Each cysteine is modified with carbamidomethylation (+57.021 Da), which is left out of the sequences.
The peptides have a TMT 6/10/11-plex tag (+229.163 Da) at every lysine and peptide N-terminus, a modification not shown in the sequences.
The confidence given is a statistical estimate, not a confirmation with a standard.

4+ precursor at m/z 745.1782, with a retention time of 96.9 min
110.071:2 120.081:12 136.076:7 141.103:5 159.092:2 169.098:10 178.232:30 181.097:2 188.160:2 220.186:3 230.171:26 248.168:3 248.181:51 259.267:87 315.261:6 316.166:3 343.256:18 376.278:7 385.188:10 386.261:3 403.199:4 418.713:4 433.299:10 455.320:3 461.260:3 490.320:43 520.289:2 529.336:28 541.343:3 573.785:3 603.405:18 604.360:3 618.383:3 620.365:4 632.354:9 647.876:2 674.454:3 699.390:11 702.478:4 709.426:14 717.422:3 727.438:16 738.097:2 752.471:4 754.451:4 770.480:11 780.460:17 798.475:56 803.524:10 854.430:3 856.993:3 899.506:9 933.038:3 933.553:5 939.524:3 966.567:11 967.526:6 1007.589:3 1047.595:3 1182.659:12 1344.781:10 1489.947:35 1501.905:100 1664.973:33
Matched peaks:
imm F 120.081
imm Y 136.076
int(AP-28) 141.103
imm W 159.092
int(AP) 169.098
whole tag 230.171
a1 315.261
int(PAF) 316.166
b1 343.256
y1 376.278
int(WPT) 385.188
int(PAFS) 403.199
y2 433.299
int(PK) 455.320
y3 490.320
b2 529.336
y4 603.405
int(YPK) 618.383
int(PKED) 699.390
y5 702.478
b4-18 709.426
b4 727.438
a5 770.480
b5-18 780.460
b5 798.475
y6 803.524
int(PKEDTV) 899.506
y13(2+) 933.038
b7 966.567
y8 1047.595
b9-18 1182.659
y10 1501.905
y11 1664.973
Plausible peptides:
#1 LWPTAPAFSLYPKEDTVIGGK [0.99]
Mods: only the fixed ones
Elemental formula: C133[13C]12H224N27[15N]3O36
Share of listed intensity explained: 64%
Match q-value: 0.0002
Source protein: Bifunctional cytochrome P450/NADPH--P450 reductase 1 (cypD, O08394)
Species: Bacillus subtilis
Measured neutral mass: 2976.684 Da

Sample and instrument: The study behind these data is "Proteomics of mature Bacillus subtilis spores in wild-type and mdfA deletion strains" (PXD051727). Sample: Bacillus subtilis PY79. The sample: strain: PY79; material: mature spores; extract: high pH reversed-phase peptide fraction; fraction: 8. The enzyme used for digestion was trypsin. Instrument: Orbitrap Fusion.